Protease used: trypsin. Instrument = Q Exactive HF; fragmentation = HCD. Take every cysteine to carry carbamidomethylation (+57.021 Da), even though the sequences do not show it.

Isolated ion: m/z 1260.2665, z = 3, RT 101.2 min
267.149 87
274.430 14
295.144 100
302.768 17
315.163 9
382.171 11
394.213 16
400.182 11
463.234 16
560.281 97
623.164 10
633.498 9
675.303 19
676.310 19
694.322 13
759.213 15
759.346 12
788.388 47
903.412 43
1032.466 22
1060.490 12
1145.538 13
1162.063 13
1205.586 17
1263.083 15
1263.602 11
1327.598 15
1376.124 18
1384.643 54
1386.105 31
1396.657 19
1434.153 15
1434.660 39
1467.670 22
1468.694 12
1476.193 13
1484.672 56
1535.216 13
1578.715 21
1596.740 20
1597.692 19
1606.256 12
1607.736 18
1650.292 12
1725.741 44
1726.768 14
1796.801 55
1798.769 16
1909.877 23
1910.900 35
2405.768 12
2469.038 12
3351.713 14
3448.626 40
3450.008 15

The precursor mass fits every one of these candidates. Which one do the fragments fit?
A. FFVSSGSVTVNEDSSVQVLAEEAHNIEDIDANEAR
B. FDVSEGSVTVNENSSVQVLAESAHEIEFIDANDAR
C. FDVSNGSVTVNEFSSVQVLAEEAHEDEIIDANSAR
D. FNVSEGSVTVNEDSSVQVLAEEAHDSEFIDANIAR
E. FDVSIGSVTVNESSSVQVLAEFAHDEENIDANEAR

Answer A: FFVSSGSVTVNEDSSVQVLAEEAHNIEDIDANEAR. Looking at matched b and y ions, we get 22 for A, 0 for B, 1 for C, 2 for D and 3 for E.

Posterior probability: 99%
Fragment annotation: 560.281 y5, 675.303 y6, 788.388 y7, 903.412 y8, 1032.466 y9, 1145.538 y10, 1396.657 y12, 1467.670 y13, 1596.740 y14, 1725.741 y15, 1796.801 y16, 1909.877 y17, 1162.063 y21²⁺, 1205.586 y22²⁺, 1263.083 y23²⁺, 1327.598 y24²⁺, 1384.643 y25²⁺, 1434.153 y26²⁺, 1484.672 y27²⁺, 1606.256 y30²⁺, 295.144 b2, 394.213 b3, 1578.715 y14-H2O, 1060.490 y19-NH3²⁺, 1376.124 y25-NH3²⁺, 1476.193 y27-NH3²⁺, 463.234 b4-H2O, 694.322 b7-H2O, 267.149 a2, 315.163 internal-TVN, 1434.660 y26²⁺ iso1